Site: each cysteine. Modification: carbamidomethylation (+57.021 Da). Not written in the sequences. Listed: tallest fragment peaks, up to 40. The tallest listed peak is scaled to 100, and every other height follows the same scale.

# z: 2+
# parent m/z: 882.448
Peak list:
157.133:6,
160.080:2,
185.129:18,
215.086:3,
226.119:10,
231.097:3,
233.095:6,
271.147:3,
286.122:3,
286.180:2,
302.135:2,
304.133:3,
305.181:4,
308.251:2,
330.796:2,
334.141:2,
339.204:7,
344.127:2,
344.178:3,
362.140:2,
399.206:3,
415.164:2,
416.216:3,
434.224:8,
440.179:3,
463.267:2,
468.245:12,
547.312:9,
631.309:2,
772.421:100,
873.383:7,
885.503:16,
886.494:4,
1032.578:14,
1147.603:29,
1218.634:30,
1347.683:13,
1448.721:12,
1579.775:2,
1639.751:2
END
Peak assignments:
y(3) +SAK: 305.18
y(4) +E: 434.22
y(5) +L: 547.31
y(7) +PQ: 772.42
y(8) +L: 885.50
y(9) +F: 1032.58
y(10) +D: 1147.60
y(11) +A: 1218.63
y(12) +E: 1347.68
y(13) +T: 1448.72
y(14) +M: 1579.78
b(2) +IA: 185.13
y(4)-H2O: 416.22
b(4)-H2O: 399.21
a(2): 157.13
internal MT-H2O: 215.09
internal PQ: 226.12
internal TE: 231.10
internal MT: 233.10
internal AMT-H2O: 286.12
internal TEA: 302.14
internal AMT: 304.13
internal ADF: 334.14
internal LPQ: 339.20
internal MTE-H2O: 344.13
internal MTE: 362.14
internal PQLE: 468.25
Putative IDs: {"IAMTEADFLPQLESAK": "secure"}
Mods: none | Molecular formula: C78H126N18O26S | Theoretical neutral mass: 1762.8811 Da | Intensity explained: 90% | Bond coverage: 11 of 15 | Observed mass: 1762.881 Da | Stretches of unproven order: I1-A2, P10-Q11, S14-K16

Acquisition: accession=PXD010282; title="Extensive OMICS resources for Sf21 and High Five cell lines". The study's record names Spodoptera frugiperda and Trichoplusia ni. The sample: strain: High Five; material: cells; extract: tryptic peptides, high pH reversed-phase prefractionated; method: MaxQuant Andromeda peak list, HCD FTMS. For digestion, trypsin was used. Peaks come from MaxQuant's processed lists, in which most multiply charged fragments are given as 1+.